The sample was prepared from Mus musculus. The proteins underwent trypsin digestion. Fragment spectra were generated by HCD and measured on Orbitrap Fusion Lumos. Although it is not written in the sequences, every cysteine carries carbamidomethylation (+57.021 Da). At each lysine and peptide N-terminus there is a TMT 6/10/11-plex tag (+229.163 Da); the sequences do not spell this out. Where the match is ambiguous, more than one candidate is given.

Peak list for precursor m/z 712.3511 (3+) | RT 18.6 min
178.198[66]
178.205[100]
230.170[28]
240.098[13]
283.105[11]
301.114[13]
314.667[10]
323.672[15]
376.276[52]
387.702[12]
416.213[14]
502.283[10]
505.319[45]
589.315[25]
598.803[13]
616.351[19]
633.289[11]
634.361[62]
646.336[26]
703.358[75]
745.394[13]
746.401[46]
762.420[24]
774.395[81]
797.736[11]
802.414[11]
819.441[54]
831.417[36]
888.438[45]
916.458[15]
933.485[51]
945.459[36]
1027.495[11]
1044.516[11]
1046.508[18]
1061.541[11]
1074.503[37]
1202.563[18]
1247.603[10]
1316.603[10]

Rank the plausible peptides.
{"SAGGSGGAGGGEQNGQEEK": 0.99}

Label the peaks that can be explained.
376.276 y1; 505.319 y2; 634.361 y3; 762.420 y4; 819.441 y5; 933.485 y6; 1061.541 y7; 1247.603 y9; 502.283 b4; 589.315 b5; 646.336 b6; 703.358 b7; 774.395 b8; 831.417 b9; 888.438 b10; 945.459 b11; 1074.503 b12; 1202.563 b13; 1316.603 b14; 616.351 y3-H2O; 745.394 y4-NH3; 802.414 y5-NH3; 916.458 y6-NH3; 1044.516 y7-NH3; 746.401 a8; 1046.508 a12; 301.114 internal GGGE; 230.170 cleaved tag